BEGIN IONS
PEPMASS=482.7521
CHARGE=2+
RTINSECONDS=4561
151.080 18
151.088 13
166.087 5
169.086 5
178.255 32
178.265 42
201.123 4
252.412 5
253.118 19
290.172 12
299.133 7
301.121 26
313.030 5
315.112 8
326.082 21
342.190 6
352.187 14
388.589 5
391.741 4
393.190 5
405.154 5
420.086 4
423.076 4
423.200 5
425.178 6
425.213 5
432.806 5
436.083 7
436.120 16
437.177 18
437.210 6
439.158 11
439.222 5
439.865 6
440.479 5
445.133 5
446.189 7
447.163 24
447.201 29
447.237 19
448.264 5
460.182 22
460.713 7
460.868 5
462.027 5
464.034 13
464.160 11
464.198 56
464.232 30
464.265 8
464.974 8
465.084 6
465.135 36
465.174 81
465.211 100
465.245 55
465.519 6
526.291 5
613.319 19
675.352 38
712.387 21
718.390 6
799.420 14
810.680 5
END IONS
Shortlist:
#1 VESPLSVSF - probable, 90%
PTMs: none; Calculated monoisotopic mass: 963.4913 Da; Stretches of unproven order: V1-L5
Fragment annotation: b7 = 712.387, y2 = 253.118, b6 = 613.319, y3 = 352.187, b8 = 799.420, b5 = 526.291, y1 = 166.087, y4 = 439.222, a2 = 201.123

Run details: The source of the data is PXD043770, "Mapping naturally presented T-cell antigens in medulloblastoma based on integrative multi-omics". Organism of origin: Homo sapiens. Recorded for this sample: material: brain tumor tissue; clinical group: medulloblastoma; extract: HLA class I immunoprecipitation (W6/32). The peptides under study were measured in the absence of a protease digestion step. Fragmentation was carried out by CID, with Orbitrap Fusion Lumos as the instrument.